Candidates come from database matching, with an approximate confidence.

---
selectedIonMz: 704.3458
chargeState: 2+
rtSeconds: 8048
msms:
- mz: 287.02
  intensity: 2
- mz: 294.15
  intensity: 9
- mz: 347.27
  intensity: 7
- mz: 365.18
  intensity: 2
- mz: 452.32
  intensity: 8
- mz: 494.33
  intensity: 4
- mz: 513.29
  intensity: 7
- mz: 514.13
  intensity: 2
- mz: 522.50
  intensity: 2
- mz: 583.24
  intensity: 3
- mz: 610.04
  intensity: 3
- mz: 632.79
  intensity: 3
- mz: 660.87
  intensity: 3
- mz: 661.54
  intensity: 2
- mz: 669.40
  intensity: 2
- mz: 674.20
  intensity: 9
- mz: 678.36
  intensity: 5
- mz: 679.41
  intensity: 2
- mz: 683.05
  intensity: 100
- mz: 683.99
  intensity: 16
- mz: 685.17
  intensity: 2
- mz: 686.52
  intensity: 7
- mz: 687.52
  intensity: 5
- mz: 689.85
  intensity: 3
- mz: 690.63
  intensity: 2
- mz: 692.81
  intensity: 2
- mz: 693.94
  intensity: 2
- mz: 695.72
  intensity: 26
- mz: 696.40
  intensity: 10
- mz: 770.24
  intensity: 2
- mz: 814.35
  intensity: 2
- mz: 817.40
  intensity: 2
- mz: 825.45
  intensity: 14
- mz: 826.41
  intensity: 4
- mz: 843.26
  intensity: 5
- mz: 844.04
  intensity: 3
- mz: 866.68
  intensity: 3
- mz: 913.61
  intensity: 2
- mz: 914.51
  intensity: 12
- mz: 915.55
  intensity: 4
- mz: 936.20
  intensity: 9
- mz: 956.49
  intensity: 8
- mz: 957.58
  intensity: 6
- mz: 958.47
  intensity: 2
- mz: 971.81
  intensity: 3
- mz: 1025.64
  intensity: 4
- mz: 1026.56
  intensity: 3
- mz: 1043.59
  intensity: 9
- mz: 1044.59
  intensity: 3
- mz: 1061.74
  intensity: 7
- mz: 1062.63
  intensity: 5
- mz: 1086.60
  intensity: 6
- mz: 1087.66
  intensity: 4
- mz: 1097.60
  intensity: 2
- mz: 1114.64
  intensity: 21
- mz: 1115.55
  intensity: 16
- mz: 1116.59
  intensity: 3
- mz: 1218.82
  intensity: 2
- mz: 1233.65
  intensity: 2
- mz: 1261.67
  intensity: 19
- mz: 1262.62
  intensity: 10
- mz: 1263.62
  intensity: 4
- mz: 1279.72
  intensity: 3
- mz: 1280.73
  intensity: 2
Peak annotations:
  294.15 y2
  365.18 y3
  452.32 y4
  494.33 b3
  678.36 b5
  679.41 b5 isotope
  695.72 precursor-H2O++
  817.40 y7
  825.45 b6
  826.41 b6 isotope
  914.51 y8
  915.55 y8 isotope
  956.49 b7
  1025.64 b8-H2O
  1043.59 b8
  1086.60 a9
  1097.60 b9-NH3
  1114.64 b9
  1115.55 b9 isotope
  1261.67 b10
  1262.62 b10 isotope
Rank 1: [Carbamyl]-FRFPSFMSAFK (strong, 85%); alternatively none of these (very weak, 15%)
Molecular formula: C68H94N16O15S
Monoisotopic mass: 1406.6805 Da
Error: -2.5 ppm
Share of listed intensity explained: 41%
Cleavages seen: 8 of 10
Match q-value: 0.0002
Measured neutral mass: 1406.677 Da

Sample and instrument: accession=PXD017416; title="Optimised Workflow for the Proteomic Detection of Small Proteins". The sample was obtained from Bacillus subtilis subsp. subtilis str. 168. Conditions of this sample: strain: 168 trp+; material: cells; extract: Lys-C digest; method: LTQ Orbitrap Elite, CID. Dissociation method: CID. The fragment scans are low resolution (about ±0.5 m/z).